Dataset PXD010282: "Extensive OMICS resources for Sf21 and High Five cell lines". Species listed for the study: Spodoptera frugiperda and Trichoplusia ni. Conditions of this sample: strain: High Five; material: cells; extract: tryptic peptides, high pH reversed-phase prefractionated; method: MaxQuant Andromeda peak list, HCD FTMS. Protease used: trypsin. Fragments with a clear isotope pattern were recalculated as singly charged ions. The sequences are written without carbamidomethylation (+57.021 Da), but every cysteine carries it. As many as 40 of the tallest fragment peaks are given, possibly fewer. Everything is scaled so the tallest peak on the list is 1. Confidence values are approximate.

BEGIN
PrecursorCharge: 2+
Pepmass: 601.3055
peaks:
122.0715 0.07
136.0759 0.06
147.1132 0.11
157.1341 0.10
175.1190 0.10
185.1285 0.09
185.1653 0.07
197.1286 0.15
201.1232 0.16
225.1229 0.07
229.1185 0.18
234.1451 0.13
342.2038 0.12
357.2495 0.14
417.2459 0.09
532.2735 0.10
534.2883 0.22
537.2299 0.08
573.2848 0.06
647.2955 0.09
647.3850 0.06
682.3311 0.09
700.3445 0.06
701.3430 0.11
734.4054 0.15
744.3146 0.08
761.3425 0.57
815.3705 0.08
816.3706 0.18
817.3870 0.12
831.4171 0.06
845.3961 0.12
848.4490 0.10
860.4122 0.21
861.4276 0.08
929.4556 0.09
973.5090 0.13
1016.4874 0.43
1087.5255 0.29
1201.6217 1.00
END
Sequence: [Gln->pyro-Glu]-QLENSINSVSK (confidence 99%)
Modifications: cyclisation to pyroglutamate on the N-terminus; Monoisotopic mass: 1200.5986 Da; Matched intensity: 17%; Source protein: Cullin-5 (LOC113498293, A0A7E5W0B9); Position in protein: 108-118; Species: Trichoplusia ni; Order not fixed by the main ion series: Q1-L2, S5-I6, N7-V9
Ion assignments: 534.2883 -> y5, 197.1286 -> a2, 734.4054 -> y7, 234.1451 -> y2, 147.1132 -> y1, 848.4490 -> y8, 537.2299 -> b5-H2O, 225.1229 -> b2, 831.4171 -> y8-NH3